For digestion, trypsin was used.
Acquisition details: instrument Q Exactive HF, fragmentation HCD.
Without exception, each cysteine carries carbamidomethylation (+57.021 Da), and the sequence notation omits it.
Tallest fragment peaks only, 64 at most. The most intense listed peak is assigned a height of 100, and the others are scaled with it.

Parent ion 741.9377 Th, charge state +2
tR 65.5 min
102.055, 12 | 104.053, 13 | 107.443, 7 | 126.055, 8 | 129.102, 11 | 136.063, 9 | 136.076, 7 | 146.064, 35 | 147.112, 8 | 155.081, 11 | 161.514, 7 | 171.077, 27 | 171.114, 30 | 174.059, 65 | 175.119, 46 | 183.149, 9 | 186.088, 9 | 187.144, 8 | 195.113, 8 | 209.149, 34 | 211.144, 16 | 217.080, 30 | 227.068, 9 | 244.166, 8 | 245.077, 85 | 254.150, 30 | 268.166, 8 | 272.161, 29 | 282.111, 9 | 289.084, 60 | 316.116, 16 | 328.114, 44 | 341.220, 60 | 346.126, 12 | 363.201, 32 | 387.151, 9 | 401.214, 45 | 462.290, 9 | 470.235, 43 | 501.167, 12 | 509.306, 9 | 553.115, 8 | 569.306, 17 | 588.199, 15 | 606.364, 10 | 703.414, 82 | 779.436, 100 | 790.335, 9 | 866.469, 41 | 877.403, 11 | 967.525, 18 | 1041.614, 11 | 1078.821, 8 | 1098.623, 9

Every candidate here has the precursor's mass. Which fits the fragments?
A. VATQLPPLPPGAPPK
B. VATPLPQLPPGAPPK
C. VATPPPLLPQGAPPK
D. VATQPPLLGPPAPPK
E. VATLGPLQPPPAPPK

The answer is E.

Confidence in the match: 0.99
Fragment assignments:
y_1-H2O: 129.102
y_1: 147.112
b_2: 171.114
y_2: 244.166
b_3-H2O: 254.150
internal LGP: 268.166
b_3: 272.161
y_3: 341.220
internal PPPA: 363.201
y_5: 509.306
y_6: 606.364
y_7: 703.414
y_10: 1041.614
y_11: 1098.623